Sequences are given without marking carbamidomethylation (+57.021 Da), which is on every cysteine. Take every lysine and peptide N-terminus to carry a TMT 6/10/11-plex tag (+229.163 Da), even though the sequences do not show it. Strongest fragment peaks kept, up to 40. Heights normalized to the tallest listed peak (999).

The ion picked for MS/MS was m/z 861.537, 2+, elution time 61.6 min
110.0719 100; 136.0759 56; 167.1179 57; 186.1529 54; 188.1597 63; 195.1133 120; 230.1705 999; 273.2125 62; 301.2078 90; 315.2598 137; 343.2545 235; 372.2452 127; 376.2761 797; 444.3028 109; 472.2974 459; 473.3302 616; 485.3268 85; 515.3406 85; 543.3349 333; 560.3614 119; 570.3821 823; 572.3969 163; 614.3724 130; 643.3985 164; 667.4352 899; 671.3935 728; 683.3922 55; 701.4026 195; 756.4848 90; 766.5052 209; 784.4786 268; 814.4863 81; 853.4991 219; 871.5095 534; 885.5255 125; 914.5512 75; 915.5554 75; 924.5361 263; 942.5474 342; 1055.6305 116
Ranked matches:
1. AALESIAAPPPVK [0.98]
PTMs: only the fixed ones
Chemical formula: C74[13C]8H138N16[15N]2O21
Share of listed intensity explained: 30%
Protein's organism: Mus musculus
Labelled peaks:
230.1705 whole tag
376.2761 y1
766.5052 y5
701.4026 b5
572.3969 y3
614.3724 b4
372.2452 b2
885.5255 b7
301.2078 b1
485.3268 b3
814.4863 b6
273.2125 a1
683.3922 b5-H2O

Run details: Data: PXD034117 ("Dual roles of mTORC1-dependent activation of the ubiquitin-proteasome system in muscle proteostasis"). The analysed material came from Mus musculus. Conditions of this sample: material: skeletal muscle. Protein cleavage by trypsin. Spectra were acquired on Q Exactive HF.